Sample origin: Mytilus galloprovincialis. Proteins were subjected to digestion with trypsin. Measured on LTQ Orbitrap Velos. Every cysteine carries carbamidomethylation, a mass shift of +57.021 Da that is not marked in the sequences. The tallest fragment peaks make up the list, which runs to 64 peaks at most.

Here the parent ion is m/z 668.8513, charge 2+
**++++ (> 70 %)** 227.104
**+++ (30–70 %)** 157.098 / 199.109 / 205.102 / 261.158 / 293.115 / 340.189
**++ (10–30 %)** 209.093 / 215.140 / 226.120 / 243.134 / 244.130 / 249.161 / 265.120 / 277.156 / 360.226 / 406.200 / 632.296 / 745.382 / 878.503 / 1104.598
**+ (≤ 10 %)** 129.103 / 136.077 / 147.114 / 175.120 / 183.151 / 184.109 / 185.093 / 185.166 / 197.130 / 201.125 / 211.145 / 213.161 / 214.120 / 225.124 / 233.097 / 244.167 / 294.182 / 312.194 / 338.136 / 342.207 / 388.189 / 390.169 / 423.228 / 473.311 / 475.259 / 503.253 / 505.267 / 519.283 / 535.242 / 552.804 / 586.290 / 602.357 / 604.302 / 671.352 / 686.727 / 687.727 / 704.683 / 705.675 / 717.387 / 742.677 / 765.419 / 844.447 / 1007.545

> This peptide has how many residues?
Number of residues: 11.

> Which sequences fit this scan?
TMPELYELVNK
Confidence: almost certain

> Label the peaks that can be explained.
147.114  y1
261.158  y2
360.226  y3
473.311  y4
602.357  y5
765.419  y6
878.503  y7
1007.545  y8
1104.598  y9
552.804  y9++
233.097  b2
129.103  y1-H2O
244.130  y2-NH3
205.102  a2
340.189  int(PEL)
342.207  int(ELV)
388.189  int(ELY-H2O)
406.200  int(ELY)
503.253  int(PELY)
505.267  int(YELV)
519.283  int(LYEL)
535.242  int(ELYE)
632.296  int(PELYE)
745.382  int(PELYEL)
136.077  imm(Y)

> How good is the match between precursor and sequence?
That is an error of +10.2 ppm, since the calculated m/z is 668.8445.